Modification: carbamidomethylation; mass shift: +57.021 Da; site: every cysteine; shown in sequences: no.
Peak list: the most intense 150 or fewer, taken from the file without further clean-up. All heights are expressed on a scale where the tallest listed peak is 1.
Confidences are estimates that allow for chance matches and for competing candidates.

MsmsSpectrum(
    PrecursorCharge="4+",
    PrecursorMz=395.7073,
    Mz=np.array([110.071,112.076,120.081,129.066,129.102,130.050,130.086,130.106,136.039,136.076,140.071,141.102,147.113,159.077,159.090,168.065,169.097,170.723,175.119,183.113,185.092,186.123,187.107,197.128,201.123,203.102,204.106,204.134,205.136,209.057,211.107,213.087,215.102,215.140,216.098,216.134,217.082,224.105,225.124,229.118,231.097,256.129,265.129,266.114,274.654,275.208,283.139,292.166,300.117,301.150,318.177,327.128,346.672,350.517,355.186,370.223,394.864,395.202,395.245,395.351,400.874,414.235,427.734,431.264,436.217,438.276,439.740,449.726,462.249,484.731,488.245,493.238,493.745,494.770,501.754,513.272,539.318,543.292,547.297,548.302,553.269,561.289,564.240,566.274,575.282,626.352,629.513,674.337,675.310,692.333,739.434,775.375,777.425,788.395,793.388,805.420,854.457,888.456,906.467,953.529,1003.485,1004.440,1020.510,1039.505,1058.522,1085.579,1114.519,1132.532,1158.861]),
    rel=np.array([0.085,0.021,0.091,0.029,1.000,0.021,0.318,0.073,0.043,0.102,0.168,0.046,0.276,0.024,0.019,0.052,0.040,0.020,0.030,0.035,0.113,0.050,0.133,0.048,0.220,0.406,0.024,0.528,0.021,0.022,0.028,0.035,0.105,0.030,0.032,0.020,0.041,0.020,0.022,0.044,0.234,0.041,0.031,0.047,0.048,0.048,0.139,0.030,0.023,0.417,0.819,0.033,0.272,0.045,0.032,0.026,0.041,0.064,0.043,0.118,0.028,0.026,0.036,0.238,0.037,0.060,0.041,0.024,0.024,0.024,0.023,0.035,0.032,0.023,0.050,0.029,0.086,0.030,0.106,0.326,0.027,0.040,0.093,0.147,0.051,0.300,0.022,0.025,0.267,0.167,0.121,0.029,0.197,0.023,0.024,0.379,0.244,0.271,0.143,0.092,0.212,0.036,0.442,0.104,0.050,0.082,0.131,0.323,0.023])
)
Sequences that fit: {"KYREDITNELNGK": 0.99}
Mods: none; Molecular formula: C67H110N20O24; Theoretical neutral mass: 1578.8002 Da; Error: -0.1 ppm; Bonds covered: 9 of 12; From protein: 14-3-3 domain-containing protein (NEMVEDRAFT_v1g165473, A7S252); Location: 87-99; Precursor neutral mass: 1578.800 Da
Matched peaks: 129.102 = y1-H2O, 130.086 = y1-NH3, 130.106 = y1-H2O 13C, 136.076 = Y immonium, 147.113 = y1, 186.123 = y2-H2O, 187.107 = y2-NH3, 197.128 = int IT-H2O, 201.123 = int DI-CO, 204.134 = y2, 205.136 = y2 13C, 215.140 = int IT, 216.098 = int TN, 216.134 = y4++, 229.118 = int DI, 292.166 = b2, 301.150 = y3-NH3, 318.177 = y3, 346.672 = b5++, 414.235 = y4-NH3, 431.264 = y4, 501.754 = b8-H2O++, 564.240 = int YRED, 566.274 = b9-H2O++, 575.282 = b9++, 675.310 = b5-NH3, 692.333 = b5, 777.425 = a6, 788.395 = b6-NH3, 805.420 = b6, 888.456 = b7-H2O, 906.467 = b7, 1003.485 = b8-NH3, 1020.510 = b8

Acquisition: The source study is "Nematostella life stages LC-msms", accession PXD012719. Organism: Nematostella vectensis. The peptides result from digestion with trypsin. Mass spectrometer used: Q Exactive. Where isotope peaks gave a fragment's charge, it was converted to its singly charged m/z.